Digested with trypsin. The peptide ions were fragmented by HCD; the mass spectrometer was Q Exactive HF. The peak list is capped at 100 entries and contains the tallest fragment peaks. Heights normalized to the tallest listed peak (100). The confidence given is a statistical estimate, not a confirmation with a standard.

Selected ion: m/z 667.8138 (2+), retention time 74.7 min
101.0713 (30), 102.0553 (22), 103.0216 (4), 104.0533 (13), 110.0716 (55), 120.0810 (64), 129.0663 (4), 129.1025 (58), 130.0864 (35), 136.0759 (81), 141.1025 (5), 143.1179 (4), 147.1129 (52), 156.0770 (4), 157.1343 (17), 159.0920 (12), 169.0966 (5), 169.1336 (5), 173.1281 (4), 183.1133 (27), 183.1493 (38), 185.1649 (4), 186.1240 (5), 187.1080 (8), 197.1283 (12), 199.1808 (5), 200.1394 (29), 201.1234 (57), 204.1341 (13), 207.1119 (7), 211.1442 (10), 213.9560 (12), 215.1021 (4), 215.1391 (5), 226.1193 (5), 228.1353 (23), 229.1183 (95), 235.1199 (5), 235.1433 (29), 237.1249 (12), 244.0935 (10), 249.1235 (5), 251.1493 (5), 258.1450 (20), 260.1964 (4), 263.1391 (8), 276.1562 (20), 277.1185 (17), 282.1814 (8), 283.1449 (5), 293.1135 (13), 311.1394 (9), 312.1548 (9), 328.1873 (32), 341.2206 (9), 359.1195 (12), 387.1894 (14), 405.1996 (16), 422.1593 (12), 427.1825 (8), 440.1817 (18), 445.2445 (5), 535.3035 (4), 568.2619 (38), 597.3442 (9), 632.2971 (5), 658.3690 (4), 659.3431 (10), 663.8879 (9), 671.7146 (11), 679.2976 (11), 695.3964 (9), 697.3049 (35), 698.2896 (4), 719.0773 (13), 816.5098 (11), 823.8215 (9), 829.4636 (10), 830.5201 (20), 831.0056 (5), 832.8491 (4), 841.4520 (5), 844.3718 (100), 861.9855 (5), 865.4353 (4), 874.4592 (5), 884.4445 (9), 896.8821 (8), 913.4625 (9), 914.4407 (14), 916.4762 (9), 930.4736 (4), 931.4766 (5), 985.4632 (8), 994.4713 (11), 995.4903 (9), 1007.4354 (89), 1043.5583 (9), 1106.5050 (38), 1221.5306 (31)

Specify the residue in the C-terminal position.
Lysine, symbol K.

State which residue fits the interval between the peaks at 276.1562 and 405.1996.
Gap of 129.0434 observed, consistent with residue mass 129.0426 for glutamate (E).

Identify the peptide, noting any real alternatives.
{"LDVYFEYEEK": "99%"}

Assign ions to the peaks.
102.0553 -> imm(E); 120.0810 -> imm(F); 129.1025 -> y1-H2O; 130.0864 -> y1-NH3; 136.0759 -> imm(Y); 147.1129 -> y1; 187.1080 -> DV-CO internal; 201.1234 -> a2; 215.1021 -> DV internal; 229.1183 -> b2; 235.1433 -> VY-CO internal; 249.1235 -> FE-CO internal; 258.1450 -> y2-H2O; 263.1391 -> VY internal; 276.1562 -> y2; 277.1185 -> FE internal; 283.1449 -> YF-CO internal; 293.1135 -> EY internal; 311.1394 -> YF internal; 328.1873 -> b3; 387.1894 -> y3-H2O; 405.1996 -> y3; 422.1593 -> EYE internal; 440.1817 -> YFE internal; 568.2619 -> y4; 679.2976 -> y5-H2O; 697.3049 -> y5; 844.3718 -> y6; 1007.4354 -> y7; 1106.5050 -> y8; 1221.5306 -> y9

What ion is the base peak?
Assignment for m/z 844.3718: y6, i.e. the last 6 residues (FEYEEK), charge 1+.

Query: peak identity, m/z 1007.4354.
The ion y7 accounts for m/z 1007.4354: the last 7 residues (YFEYEEK), charge 1+.

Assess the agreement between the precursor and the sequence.
The expected m/z is 667.8112, making the error +3.9 ppm.

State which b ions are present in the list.
b2 and b3.